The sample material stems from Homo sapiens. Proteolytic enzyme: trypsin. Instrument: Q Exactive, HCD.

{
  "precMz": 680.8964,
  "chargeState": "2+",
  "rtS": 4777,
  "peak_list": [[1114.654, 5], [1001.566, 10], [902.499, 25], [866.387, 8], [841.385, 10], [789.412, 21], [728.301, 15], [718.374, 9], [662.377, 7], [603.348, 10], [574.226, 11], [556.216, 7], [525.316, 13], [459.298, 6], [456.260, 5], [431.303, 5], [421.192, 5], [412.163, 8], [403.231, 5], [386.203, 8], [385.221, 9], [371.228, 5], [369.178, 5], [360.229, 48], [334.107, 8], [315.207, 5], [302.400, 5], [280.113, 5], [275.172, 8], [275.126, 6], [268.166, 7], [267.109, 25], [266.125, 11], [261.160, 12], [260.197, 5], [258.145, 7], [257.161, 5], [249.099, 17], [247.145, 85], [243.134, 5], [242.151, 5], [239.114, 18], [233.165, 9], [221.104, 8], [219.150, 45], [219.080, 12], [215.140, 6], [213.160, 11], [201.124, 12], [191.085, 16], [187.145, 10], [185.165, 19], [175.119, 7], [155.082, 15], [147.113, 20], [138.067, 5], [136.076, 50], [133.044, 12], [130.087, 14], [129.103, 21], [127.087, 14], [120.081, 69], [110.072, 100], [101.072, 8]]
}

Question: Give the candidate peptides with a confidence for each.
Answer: VFLVIADSLQQK
Estimated confidence: 99%

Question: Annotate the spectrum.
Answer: y(1) = 147.113, y(2) = 275.172, y(3) = 403.231, y(5) = 603.348, y(6) = 718.374, y(7) = 789.412, y(8) = 902.499, y(9) = 1001.566, y(10) = 1114.654, b(2) = 247.145, b(3) = 360.229, b(4) = 459.298, y(1)-H2O = 129.103, y(1)-NH3 = 130.087, y(2)-H2O = 257.161, y(2)-NH3 = 258.145, y(3)-H2O = 385.221, y(3)-NH3 = 386.203, a(2) = 219.150, a(4) = 431.303, internal-LV-CO = 185.165, internal-SL = 201.124, internal-LV = 213.160, internal-FL-CO = 233.165, internal-LQ = 242.151, internal-FL = 261.160, immonium Q = 101.072, immonium F = 120.081
Looks chimeric with: HEYGSPGILEFFHHQLK (3+, m/z 680.34): y(2) = 260.197, b(2) = 267.109, y(4) = 525.316, b(5) = 574.226, y(5) = 662.377, b(7) = 728.301, b(8) = 841.385